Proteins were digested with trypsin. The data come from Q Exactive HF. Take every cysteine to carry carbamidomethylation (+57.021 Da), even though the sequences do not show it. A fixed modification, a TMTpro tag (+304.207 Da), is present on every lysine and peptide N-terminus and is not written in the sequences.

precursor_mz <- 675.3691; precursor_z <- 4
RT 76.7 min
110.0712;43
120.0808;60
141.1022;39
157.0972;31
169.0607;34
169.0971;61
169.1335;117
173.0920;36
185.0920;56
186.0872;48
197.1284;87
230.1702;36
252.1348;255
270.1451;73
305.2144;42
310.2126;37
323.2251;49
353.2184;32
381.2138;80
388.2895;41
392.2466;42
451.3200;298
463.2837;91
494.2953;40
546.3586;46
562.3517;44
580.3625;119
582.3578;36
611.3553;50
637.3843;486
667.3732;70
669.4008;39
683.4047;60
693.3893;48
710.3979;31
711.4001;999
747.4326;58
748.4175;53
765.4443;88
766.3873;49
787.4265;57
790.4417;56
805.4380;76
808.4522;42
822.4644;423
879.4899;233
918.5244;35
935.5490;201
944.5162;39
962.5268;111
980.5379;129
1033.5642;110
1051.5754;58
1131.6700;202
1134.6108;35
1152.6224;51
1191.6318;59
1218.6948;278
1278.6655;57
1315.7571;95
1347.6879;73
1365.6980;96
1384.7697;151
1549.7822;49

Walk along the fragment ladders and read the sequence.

At charge 4+, a precursor m/z of 675.3691 gives a neutral mass of 2697.447 Da.

y series | from C-terminus | start H2O + H+ (19.018):
y1 451.3200: +432.3022 = K(+304.21)
y2 580.3625: +129.0425 = E
y3 637.3843: +57.0218 = G
y4 765.4443: +128.0600 = Q
y5 822.4644: +57.0201 = G
y6 935.5490: +113.0846 = L/I
y8 1131.6700: +196.1210 = maybe P + V; order not shown
y9 1218.6948: +87.0248 = S
y10 1315.7571: +97.0623 = P
Last y -> MH+ (whole peptide): 1382.70 = a gap, not read here

b series, reading in from the N-terminus, initial value a proton (1.007):
b1 392.2466: +391.2393 = S with the terminal +304.21
b2 463.2837: +71.0371 = A
b4 711.4001: +248.1164 = maybe F + T; order not shown
b5 808.4522: +97.0521 = P
b6 879.4899: +71.0377 = A
b7 980.5379: +101.0480 = T
b8 1051.5754: +71.0375 = A
b9 1152.6224: +101.0470 = T

b 1152.6224 plus y 1315.7571 differs from the neutral mass plus two protons by 231.08 = maybe A + C(+57.02); order not shown

Together the steps give SA[248.1164]PATAT[231.08]PS[196.1210]LGQGEK, with each open stretch written as its mass. Leu and Ile weigh the same, so both are written L.

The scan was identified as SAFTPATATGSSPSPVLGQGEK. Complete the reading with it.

The gap of 248.1164 is FT, calculated 248.116.
The gap of 231.08 is GSS, calculated 231.086.
The gap of 196.1210 is PV, calculated 196.121.
The peptide's calculated mass is 2697.447 Da.

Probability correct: 99%
Matched peaks: [(711.40, "b(4)"), (637.38, "y(3)"), (822.46, "y(5)"), (451.32, "y(1)"), (1218.69, "y(9)"), (252.13, "int(TPA-H2O)"), (879.49, "b(6)"), (1131.67, "y(8)"), (935.55, "y(6)"), (1384.77, "y(11)-H2O"), (980.54, "b(7)"), (580.36, "y(2)"), (169.13, "int(PV-CO)"), (962.53, "b(7)-H2O"), (1033.56, "b(8)-H2O"), (1365.70, "b(12)-H2O"), (1315.76, "y(10)"), (463.28, "b(2)"), (765.44, "y(4)"), (197.13, "int(PV)"), (381.21, "int(PSPV)"), (805.44, "y(5)-NH3"), (270.15, "int(TPA)"), (169.10, "int(PA)"), (120.08, "immonium F"), (683.40, "a(4)"), (1191.63, "b(10)-H2O"), (1051.58, "b(8)"), (747.43, "y(4)-H2O"), (1278.67, "b(11)-H2O"), (185.09, "int(SP)"), (790.44, "b(5)-H2O"), (748.42, "y(4)-NH3"), (1152.62, "b(9)"), (1549.78, "b(14)-H2O"), (186.09, "int(GQ)"), (693.39, "b(4)-H2O"), (562.35, "y(2)-H2O"), (305.21, "tag ion"), (808.45, "b(5)"), (392.25, "b(1)"), (494.30, "int(PSPVL)"), (141.10, "int(PA-CO)"), (310.21, "int(PVL)"), (582.36, "a(3)"), (173.09, "int(AT)"), (1134.61, "b(9)-H2O"), (918.52, "y(6)-NH3"), (157.10, "int(SP-CO)")]